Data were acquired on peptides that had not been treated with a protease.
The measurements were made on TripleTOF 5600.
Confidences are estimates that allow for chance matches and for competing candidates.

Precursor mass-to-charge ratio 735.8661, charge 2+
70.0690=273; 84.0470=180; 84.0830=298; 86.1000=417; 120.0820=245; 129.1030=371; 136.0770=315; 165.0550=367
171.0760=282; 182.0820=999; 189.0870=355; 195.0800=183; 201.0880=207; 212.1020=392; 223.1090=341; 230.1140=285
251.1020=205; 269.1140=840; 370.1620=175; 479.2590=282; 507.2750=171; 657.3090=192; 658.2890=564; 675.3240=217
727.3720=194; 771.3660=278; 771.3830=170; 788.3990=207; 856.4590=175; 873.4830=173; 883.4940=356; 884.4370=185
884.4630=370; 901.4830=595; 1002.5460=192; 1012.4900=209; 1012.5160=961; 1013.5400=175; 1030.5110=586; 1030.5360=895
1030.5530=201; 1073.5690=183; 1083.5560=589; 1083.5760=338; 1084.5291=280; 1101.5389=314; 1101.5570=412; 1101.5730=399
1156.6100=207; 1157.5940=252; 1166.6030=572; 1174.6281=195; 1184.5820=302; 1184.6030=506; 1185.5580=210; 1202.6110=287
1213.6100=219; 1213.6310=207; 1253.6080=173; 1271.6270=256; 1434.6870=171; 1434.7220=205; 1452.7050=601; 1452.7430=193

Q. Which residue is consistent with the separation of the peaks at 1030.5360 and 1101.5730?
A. The step is 71.0370; alanine (A) has residue mass 71.0371 and matches it.

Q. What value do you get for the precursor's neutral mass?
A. 1469.718 Da. Working: subtract the proton mass 1.00728 from the m/z, then multiply by 2.

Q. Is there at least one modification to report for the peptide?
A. No modifications to list.

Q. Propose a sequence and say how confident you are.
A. QEFNRLLEATSY, confident

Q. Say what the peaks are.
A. 182.0820 (y1), 269.1140 (y2), 370.1620 (y3), 1213.6310 (y10), 675.3240 (b5), 1030.5360 (b8), 1101.5730 (b9), 1202.6110 (b10), 251.1020 (y2-H2O), 657.3090 (b5-H2O), 771.3830 (b6-NH3), 884.4630 (b7-NH3), 1012.5160 (b8-H2O), 1083.5560 (b9-H2O), 1184.6030 (b10-H2O), 230.1140 (a2), 1002.5460 (a8), 1174.6281 (a10), 171.0760 (int. TS-H2O), 189.0870 (int. TS), 201.0880 (int. EA), 120.0820 (F immonium), 136.0770 (Y immonium)

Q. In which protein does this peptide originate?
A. Lysine-specific histone demethylase 1A (KDM1A, O60341), residues 380 to 391.

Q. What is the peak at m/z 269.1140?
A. At m/z 269.1140: y2, corresponding to the last 2 residues (SY), charge 1+.

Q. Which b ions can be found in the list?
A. b5, b8, b9 and b10.